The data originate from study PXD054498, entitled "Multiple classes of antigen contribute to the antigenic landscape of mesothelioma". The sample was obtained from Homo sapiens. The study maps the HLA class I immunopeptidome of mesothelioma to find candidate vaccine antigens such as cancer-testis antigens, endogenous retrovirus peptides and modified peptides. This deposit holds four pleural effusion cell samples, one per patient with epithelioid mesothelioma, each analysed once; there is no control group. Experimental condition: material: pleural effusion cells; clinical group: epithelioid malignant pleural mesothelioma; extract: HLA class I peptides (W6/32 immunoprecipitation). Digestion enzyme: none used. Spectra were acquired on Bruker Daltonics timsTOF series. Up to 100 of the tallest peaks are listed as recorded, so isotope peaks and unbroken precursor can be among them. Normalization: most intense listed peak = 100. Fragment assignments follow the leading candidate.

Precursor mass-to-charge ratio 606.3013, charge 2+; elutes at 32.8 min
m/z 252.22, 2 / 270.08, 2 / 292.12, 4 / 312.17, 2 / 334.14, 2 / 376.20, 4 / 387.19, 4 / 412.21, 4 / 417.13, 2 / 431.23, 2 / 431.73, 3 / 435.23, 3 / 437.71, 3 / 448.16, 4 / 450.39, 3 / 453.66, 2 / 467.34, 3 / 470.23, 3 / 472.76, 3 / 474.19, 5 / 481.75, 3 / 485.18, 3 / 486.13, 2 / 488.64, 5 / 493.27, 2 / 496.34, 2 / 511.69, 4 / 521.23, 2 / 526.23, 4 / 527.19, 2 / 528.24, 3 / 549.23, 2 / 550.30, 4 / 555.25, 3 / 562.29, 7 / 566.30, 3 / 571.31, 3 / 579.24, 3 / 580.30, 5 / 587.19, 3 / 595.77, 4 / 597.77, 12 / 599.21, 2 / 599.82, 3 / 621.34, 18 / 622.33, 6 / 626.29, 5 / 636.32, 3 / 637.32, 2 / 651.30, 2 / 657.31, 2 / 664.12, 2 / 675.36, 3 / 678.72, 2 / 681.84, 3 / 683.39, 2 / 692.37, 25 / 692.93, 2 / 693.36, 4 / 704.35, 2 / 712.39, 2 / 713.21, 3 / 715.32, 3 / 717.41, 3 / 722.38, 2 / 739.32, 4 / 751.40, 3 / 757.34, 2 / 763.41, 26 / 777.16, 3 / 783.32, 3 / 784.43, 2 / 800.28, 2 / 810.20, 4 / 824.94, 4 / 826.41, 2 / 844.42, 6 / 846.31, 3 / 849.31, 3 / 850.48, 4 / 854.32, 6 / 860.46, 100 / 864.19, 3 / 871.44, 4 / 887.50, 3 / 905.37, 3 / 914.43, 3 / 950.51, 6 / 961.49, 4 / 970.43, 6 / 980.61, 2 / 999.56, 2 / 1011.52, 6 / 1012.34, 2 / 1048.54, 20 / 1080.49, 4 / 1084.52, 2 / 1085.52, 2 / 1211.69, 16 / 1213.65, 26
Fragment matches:
550.30 → y4
621.34 → y5 +A
692.37 → y6 +A
763.41 → y7 +A
860.46 → y8 +P
1048.54 → y10 +ST
334.14 → b3-H2O
622.33 → y5 iso1
Call: YSTPAAALDRF
Confidence: almost certain
PTMs: none; Error: -8.4 ppm; Intensity explained: 38%; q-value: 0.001; Observed mass: 1210.588 Da; Residues the ladder does not order: S2-T3, L8-F11